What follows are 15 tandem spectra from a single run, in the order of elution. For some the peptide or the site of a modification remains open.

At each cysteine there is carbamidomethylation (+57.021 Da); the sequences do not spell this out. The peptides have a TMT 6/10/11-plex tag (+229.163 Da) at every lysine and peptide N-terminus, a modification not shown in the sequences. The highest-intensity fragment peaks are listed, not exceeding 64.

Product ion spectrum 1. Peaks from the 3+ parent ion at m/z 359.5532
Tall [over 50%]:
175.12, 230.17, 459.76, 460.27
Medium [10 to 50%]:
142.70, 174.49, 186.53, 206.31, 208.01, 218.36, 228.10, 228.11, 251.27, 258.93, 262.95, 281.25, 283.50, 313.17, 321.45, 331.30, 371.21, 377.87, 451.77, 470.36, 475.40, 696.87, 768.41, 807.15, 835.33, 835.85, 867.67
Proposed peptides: no reliable match

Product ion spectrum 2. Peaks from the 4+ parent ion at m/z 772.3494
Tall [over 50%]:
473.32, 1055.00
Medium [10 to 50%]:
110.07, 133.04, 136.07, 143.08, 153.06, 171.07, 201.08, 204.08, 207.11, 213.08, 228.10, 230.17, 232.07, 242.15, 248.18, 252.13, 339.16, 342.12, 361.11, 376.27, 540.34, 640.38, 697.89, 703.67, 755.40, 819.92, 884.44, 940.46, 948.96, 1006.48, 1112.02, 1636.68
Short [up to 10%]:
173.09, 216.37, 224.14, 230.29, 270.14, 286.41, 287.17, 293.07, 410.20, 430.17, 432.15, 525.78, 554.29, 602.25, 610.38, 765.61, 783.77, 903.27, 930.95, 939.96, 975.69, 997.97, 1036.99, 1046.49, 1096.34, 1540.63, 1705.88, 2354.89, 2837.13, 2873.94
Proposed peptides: no peptide assigned

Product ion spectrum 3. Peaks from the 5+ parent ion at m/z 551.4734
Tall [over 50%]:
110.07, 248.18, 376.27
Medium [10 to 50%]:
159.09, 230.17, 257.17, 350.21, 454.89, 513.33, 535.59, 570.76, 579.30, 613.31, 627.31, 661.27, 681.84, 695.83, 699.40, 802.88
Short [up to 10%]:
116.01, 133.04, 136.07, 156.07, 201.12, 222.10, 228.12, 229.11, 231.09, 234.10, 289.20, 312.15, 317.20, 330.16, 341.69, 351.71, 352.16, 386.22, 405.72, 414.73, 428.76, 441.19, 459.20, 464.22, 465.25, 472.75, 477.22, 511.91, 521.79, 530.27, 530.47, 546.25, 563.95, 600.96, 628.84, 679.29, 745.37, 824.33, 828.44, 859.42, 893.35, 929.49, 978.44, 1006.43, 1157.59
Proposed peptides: none found

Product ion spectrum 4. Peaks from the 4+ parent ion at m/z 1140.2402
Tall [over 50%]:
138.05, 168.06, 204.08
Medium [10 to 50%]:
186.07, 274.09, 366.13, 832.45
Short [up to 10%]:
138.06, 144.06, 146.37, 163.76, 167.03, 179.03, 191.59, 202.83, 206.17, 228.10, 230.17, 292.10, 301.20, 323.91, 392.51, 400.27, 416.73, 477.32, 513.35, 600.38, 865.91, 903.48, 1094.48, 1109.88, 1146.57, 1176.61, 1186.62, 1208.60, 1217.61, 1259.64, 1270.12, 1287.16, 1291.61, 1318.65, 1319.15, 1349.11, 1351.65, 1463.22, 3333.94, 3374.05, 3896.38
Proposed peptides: none found

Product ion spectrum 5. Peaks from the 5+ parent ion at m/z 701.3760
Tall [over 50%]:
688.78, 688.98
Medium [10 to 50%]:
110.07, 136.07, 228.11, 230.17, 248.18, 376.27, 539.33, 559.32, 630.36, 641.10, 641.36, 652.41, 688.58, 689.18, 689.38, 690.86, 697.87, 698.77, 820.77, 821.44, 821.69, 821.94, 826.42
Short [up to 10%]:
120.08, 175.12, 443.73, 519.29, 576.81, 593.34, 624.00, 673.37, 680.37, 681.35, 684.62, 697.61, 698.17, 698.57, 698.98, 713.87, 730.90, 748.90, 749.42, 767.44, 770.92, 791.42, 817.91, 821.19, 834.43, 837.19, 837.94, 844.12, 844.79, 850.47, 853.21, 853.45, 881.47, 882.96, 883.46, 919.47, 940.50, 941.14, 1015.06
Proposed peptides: none found

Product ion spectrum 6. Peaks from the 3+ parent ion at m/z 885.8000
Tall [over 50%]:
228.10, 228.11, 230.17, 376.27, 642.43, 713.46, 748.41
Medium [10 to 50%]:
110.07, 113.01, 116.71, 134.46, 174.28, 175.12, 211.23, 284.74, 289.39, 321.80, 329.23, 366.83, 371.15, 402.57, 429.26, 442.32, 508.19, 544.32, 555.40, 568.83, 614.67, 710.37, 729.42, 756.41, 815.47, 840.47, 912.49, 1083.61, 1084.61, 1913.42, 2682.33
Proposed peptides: no peptide assigned

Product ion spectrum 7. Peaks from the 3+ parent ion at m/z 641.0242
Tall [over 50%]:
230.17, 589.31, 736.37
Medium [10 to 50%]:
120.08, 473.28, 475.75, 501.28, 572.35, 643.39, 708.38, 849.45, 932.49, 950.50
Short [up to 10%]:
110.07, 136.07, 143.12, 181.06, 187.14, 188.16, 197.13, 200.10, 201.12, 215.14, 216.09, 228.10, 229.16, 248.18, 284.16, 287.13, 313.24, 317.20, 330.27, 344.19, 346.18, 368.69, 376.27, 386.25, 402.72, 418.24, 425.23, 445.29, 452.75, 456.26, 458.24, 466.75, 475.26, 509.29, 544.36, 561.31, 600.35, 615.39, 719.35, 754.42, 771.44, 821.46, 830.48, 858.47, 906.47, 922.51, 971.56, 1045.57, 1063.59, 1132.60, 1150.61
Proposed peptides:
* SPSFPIIQDSMLK (confidence 0.40)
* other (confidence 0.60)
What each peak is:
y1	376.27
y6	950.50
y6^2+	475.75
y7	1063.59
y11^2+	754.42
b1	317.20
b3	501.28
b6	858.47
b7	971.56
y5-18^2+	402.72
y6-18	932.49
y6-18^2+	466.75
y7-18	1045.57
a2	386.25
a3	473.28
imm F	120.08
intact tag	230.17

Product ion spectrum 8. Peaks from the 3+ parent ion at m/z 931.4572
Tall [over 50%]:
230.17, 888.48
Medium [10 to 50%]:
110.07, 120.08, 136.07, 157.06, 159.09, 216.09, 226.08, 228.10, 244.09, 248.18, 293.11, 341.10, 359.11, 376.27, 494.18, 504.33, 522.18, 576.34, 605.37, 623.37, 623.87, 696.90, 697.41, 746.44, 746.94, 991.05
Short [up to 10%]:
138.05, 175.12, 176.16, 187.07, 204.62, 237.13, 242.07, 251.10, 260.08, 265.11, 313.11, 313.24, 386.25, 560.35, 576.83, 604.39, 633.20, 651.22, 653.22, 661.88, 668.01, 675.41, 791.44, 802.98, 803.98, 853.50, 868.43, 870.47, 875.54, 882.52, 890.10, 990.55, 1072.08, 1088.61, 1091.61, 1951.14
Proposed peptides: unidentified

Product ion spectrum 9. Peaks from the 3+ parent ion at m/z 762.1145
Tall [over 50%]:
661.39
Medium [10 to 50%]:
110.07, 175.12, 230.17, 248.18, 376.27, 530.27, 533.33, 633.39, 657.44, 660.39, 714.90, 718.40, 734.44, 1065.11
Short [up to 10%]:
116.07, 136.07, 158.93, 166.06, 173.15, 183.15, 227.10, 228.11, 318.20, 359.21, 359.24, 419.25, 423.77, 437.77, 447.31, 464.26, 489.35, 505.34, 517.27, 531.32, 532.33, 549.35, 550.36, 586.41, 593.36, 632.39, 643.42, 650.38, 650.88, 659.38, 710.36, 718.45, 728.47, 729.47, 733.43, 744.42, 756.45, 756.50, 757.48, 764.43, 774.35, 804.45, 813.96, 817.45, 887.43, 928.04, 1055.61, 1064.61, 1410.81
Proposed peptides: no confident match

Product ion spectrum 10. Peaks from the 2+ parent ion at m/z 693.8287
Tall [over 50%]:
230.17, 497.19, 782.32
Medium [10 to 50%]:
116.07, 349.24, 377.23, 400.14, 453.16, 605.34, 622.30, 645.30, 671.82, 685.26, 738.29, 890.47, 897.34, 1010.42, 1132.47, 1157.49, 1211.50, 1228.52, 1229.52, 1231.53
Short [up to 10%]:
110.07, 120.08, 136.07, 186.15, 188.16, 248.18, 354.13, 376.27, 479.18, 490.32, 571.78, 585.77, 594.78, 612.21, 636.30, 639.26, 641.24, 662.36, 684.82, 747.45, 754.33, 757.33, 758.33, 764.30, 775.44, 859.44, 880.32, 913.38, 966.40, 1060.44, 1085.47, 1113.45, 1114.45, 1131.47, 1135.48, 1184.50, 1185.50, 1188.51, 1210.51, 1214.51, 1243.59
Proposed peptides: no confident match

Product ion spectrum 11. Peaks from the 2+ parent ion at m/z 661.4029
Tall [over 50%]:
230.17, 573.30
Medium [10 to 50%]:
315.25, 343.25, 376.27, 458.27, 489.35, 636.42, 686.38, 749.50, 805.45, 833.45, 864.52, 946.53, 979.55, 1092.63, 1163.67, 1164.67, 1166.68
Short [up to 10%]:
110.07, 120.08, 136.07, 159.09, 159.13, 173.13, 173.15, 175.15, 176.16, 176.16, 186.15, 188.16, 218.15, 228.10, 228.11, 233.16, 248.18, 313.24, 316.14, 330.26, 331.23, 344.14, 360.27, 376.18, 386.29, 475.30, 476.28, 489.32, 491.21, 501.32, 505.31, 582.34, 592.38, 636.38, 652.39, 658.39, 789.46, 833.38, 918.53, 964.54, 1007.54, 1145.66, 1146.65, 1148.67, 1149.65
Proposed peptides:
* LDDLFLK (confidence 0.90)
What each peak is:
y1	376.27
y2	489.35
y3	636.42
y4	749.50
y5	864.52
y6	979.55
b1	343.25
b2	458.27
b3	573.30
b4	686.38
b5	833.45
b6	946.53
a1	315.25
a4	658.39
a5	805.45
a6	918.53
p-18^2+	652.39
int DDL	344.14
int DLF	376.18
int DDLF	491.21
imm F	120.08
intact tag	230.17

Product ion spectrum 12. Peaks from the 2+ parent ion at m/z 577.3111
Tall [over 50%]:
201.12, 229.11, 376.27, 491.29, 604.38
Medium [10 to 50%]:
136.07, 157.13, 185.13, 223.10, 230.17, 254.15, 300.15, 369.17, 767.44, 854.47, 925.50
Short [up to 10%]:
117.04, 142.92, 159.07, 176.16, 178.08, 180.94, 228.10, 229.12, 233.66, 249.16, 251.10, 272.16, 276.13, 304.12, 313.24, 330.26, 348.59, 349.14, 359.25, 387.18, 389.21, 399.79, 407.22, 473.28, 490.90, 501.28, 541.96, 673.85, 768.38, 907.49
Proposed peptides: no reliable match

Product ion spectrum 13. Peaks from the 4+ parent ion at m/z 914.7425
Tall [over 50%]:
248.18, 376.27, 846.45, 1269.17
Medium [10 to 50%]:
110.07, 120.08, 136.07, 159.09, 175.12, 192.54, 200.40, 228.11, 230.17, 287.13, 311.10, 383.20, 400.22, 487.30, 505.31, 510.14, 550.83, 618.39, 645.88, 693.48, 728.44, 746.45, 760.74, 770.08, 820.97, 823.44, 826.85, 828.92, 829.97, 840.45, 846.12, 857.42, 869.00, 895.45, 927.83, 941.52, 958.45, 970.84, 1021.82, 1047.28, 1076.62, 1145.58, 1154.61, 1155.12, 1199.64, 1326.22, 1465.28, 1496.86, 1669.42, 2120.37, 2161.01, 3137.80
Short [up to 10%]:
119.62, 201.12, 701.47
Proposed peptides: no peptide assigned

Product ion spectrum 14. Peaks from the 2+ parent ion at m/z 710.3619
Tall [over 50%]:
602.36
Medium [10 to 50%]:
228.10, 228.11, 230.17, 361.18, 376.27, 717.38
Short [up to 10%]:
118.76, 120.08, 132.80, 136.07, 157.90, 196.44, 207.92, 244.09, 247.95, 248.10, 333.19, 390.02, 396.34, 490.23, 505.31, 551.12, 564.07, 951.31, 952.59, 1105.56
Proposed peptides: unknown

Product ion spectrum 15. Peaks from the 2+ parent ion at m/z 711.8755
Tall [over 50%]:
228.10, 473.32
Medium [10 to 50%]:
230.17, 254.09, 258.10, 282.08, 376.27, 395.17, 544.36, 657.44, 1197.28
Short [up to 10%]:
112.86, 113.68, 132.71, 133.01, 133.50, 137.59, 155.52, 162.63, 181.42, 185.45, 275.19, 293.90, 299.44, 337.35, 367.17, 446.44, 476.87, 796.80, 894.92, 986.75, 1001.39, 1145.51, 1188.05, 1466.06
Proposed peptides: no peptide assigned

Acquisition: The sample derives from Mus musculus. Sample details: run type: fraction series; material: striatum; mixed conditions: vehicle + L-dopa and sitagliptin + L-dopa; fraction: fraction 11. Protease used: trypsin. The mass spectrometer used was Orbitrap Exploris 240, with HCD as the fragmentation method.